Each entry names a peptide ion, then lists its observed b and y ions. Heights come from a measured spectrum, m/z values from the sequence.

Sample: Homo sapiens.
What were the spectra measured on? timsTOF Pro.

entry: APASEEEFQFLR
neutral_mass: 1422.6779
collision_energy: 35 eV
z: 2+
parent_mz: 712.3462
masses: [240.1343, 288.2030, 327.1663, 435.2714, 456.2089, 563.3300, 585.2515, 710.3984, 714.2941, 839.4410, 861.3625, 968.4836, 989.4211, 1097.5262, 1184.5582, 1255.5953]
heights: [39, 85, 52, 100, 87, 73, 39, 73, 58, 81, 54, 90, 43, 69, 60, 34]
annotation: ["b3", "y2", "b4", "y3", "b5", "y4", "b6", "y5", "b7", "y6", "b8", "y7", "b9", "y8", "y9", "y10"]

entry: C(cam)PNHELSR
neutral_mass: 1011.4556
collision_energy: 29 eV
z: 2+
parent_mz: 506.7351
masses: [262.1510, 372.1336, 375.2350, 504.2776, 509.1925, 641.3365, 751.3192, 755.3795, 838.3512, 852.4323]
heights: [51, 40, 22, 66, 14, 72, 62, 100, 12, 39]
annotation: ["y2", "b3", "y3", "y4", "b4", "y5", "b6", "y6", "b7", "y7"]

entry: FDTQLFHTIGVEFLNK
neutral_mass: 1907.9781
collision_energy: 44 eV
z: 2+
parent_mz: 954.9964
masses: [261.1557, 263.1026, 364.1503, 374.2398, 492.2089, 521.3082, 605.2930, 650.3508, 749.4192, 752.3614, 806.4407, 889.4203, 919.5247, 990.4680, 1020.5724, 1103.5520, 1157.6313, 1259.6418, 1304.6997, 1388.6844, 1417.7838]
heights: [50, 11, 23, 39, 46, 100, 57, 39, 10, 54, 39, 55, 11, 10, 46, 31, 21, 24, 14, 40, 21]
annotation: ["y2", "b2", "b3", "y3", "b4", "y4", "b5", "y5", "y6", "b6", "y7", "b7", "y8", "b8", "y9", "b9", "y10", "b11", "y11", "b12", "y12"]

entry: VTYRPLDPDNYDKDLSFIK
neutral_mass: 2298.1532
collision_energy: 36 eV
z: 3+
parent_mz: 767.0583
masses: [260.1969, 407.2653, 423.2294, 425.7553, 471.7558, 483.2687, 494.2973, 520.2878, 564.8004, 586.2908, 607.3813, 621.8219, 679.3353, 722.4083, 727.8618, 730.4246, 785.3752, 841.9172, 845.4516, 846.8969, 850.5033, 890.4436, 903.4388, 946.9549, 965.5302, 1020.4891, 1050.0259, 1057.5312, 1077.0311, 1100.5497, 1128.5935, 1171.5742, 1242.6365, 1334.6376]
heights: [36, 21, 10, 36, 5, 23, 20, 14, 27, 35, 23, 28, 28, 51, 69, 27, 19, 20, 100, 23, 19, 54, 17, 30, 26, 12, 40, 5, 20, 16, 10, 33, 10, 11]
annotation: ["y2", "y3", "b7 2+", "y7 2+", "b8 2+", "y8 2+", "y4", "b4", "y9 2+", "b10 2+", "y5", "y10 2+", "y11 2+", "y6", "y12 2+", "b6", "y13 2+", "y14 2+", "b7", "b14 2+", "y7", "y15 2+", "b15 2+", "b16 2+", "y8", "b17 2+", "y17 2+", "b9", "b18 2+", "y18 2+", "y9", "b10", "y10", "b11"]

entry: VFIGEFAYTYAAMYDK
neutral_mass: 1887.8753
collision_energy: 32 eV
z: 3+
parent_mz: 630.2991
masses: [247.1441, 262.1397, 360.2282, 425.2031, 546.2922, 556.2436, 627.2807, 693.3607, 698.3178, 764.3978, 861.3811, 962.4288, 1028.5088, 1125.4921, 1191.5721]
heights: [74, 36, 23, 38, 11, 76, 51, 40, 62, 58, 12, 100, 12, 20, 21]
annotation: ["b2", "y2", "b3", "y3", "b5", "y4", "y5", "b6", "y6", "b7", "y7", "y8", "b9", "y9", "b10"]

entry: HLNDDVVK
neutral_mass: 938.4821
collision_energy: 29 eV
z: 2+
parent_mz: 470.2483
masses: [251.1503, 365.1932, 460.2766, 480.2201, 575.3035, 595.2471, 689.3464, 694.3155, 793.3839, 802.4305]
heights: [22, 7, 7, 40, 14, 100, 23, 38, 6, 23]
annotation: ["b2", "b3", "y4", "b4", "y5", "b5", "y6", "b6", "b7", "y7"]

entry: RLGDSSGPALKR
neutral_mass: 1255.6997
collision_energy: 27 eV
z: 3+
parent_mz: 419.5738
masses: [270.1924, 292.6976, 303.2139, 321.2083, 327.2139, 416.2980, 442.2408, 487.3351, 529.2729, 584.3879, 616.3049, 641.4093, 673.3264, 728.4413, 770.3792, 841.4163]
heights: [20, 9, 44, 25, 40, 32, 49, 100, 24, 53, 15, 24, 7, 12, 16, 30]
annotation: ["b2", "y5 2+", "y2", "y6 2+", "b3", "y3", "b4", "y4", "b5", "y5", "b6", "y6", "b7", "y7", "b8", "b9"]

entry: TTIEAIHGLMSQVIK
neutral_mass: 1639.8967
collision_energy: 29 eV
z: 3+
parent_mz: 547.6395
masses: [260.1969, 359.2653, 506.7841, 516.2664, 563.3260, 574.3559, 598.8446, 663.3659, 705.3964, 719.9080, 770.4318, 818.4804, 875.5019, 1012.5608, 1067.5554]
heights: [30, 100, 82, 45, 35, 45, 78, 74, 49, 73, 45, 9, 82, 55, 23]
annotation: ["y2", "y3", "y9 2+", "b5", "y10 2+", "y5", "y11 2+", "y12 2+", "y6", "y13 2+", "y14 2+", "y7", "y8", "y9", "b10"]

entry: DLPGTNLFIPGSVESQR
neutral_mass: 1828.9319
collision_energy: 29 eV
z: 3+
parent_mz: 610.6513
masses: [229.1183, 326.1711, 383.1925, 430.2170, 560.2933, 598.2831, 711.3672, 762.3741, 801.4177, 858.4356, 859.4268, 971.5197, 972.5109, 1119.5793]
heights: [17, 15, 15, 8, 15, 38, 7, 15, 46, 13, 100, 17, 12, 31]
annotation: ["b2", "b3", "b4", "y8 2+", "y10 2+", "b6", "b7", "y7", "y15 2+", "b8", "y8", "b9", "y9", "y10"]

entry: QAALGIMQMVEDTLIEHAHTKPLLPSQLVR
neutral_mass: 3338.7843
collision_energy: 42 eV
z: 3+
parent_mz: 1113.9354
masses: [271.1401, 384.2242, 441.2456, 554.3297, 685.3702, 699.4148, 798.9703, 812.4988, 863.4916, 920.0336, 1022.6357, 1027.0995, 1149.1343, 1150.7307, 1159.5852, 1198.6685, 1251.7783, 1321.1957]
heights: [62, 67, 21, 21, 36, 38, 25, 9, 100, 61, 9, 21, 10, 10, 11, 53, 9, 45]
annotation: ["b3", "b4", "b5", "b6", "b7", "y6", "y14 2+", "y7", "y15 2+", "y16 2+", "y9", "y18 2+", "y20 2+", "y10", "b21 2+", "y21 2+", "y11", "b24 2+"]

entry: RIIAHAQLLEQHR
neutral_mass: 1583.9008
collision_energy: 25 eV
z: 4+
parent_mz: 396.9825
masses: [270.1924, 296.1899, 312.1779, 331.7085, 341.6852, 383.2765, 395.7378, 398.2272, 440.2365, 452.2798, 454.3136, 508.8218, 566.3045, 569.2791, 573.3431, 591.3726, 662.4097, 682.3631, 790.4683, 795.4471, 923.5057, 994.5428, 1131.6018]
heights: [14, 57, 35, 50, 34, 30, 24, 28, 67, 51, 100, 34, 28, 31, 12, 34, 42, 16, 22, 17, 6, 11, 5]
annotation: ["b2", "b5 2+", "y2", "b6 2+", "y5 2+", "b3", "b7 2+", "y6 2+", "y3", "b8 2+", "b4", "b9 2+", "y9 2+", "y4", "b10 2+", "b5", "b6", "y5", "b7", "y6", "y7", "y8", "y9"]